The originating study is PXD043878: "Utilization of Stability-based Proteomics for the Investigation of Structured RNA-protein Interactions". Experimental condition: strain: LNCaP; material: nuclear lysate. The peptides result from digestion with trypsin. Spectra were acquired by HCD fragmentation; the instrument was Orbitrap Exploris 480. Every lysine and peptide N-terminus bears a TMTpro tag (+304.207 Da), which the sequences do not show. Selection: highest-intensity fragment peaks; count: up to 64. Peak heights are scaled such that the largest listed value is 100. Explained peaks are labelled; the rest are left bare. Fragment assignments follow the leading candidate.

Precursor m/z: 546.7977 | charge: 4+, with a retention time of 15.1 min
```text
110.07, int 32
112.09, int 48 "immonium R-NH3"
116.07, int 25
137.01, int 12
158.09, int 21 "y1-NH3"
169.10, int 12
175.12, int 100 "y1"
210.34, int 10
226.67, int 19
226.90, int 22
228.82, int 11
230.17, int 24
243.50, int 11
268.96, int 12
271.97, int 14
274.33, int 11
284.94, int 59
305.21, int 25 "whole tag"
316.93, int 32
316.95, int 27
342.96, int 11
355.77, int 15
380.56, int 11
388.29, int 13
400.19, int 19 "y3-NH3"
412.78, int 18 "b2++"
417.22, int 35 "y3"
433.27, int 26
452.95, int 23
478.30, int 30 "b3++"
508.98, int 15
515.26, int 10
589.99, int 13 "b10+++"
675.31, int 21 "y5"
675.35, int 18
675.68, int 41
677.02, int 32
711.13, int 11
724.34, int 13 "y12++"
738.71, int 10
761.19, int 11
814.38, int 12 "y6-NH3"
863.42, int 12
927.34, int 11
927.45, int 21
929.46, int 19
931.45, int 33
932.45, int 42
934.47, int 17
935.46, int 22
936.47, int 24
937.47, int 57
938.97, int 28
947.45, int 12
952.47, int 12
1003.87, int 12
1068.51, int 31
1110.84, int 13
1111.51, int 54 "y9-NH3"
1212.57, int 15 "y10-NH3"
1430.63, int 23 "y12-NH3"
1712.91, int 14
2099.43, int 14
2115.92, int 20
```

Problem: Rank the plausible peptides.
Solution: KSMTPAEREENQR
Conf.: 99%

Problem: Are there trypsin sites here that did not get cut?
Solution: Yes; the enzyme missed 2, after K1 and R8.

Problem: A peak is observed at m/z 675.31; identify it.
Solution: Ion: y5. m/z: 675.31. Corresponds to the last 5 residues (EENQR), charge 1+.

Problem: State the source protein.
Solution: Nucleosome-remodeling factor subunit BPTF (BPTF, Q12830), residues 2681 to 2693.